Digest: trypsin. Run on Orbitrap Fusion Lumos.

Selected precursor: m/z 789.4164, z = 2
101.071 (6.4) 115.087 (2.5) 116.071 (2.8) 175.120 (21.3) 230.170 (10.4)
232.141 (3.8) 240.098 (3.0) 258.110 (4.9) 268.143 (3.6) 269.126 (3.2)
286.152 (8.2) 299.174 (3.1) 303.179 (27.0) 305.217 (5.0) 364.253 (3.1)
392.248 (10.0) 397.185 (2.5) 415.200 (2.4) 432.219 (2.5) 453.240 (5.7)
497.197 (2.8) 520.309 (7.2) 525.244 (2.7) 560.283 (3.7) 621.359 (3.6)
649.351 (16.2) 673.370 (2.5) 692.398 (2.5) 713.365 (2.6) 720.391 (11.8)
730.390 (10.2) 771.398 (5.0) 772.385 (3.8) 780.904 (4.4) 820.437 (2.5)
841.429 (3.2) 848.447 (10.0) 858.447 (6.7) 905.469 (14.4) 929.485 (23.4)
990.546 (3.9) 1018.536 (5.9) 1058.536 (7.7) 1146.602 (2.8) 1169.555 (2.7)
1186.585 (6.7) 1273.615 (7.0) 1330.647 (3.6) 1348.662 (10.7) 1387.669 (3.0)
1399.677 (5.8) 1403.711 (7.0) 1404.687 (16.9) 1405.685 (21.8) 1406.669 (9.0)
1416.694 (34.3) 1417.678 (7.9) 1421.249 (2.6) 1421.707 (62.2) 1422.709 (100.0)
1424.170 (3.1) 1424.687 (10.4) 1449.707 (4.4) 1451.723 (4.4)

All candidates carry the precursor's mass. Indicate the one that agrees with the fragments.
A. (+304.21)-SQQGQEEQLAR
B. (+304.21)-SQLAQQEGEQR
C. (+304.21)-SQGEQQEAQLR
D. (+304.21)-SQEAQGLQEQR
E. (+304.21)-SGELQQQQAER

Which one? D, (+304.21)-SQEAQGLQEQR.

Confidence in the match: 99%
Fragment assignments:
303.179  y(2)
929.485  y(8)
175.120  y(1)
649.351  b(3)
905.469  b(6)
720.391  b(4)
730.390  y(6)
848.447  b(5)
392.248  b(1)
286.152  y(2)-NH3
1058.536  y(9)
520.309  b(2)
1403.711  b(10)
1186.585  y(10)
858.447  y(7)
101.071  Q immonium
305.217  cleaved tag
780.904  prec-NH3²⁺
560.283  y(4)
621.359  a(3)
841.429  y(7)-NH3
299.174  internal-QGL
364.253  a(1)
1146.602  b(8)
1169.555  y(10)-NH3
713.365  y(6)-NH3
673.370  y(5)
692.398  a(4)
432.219  y(3)
415.200  y(3)-NH3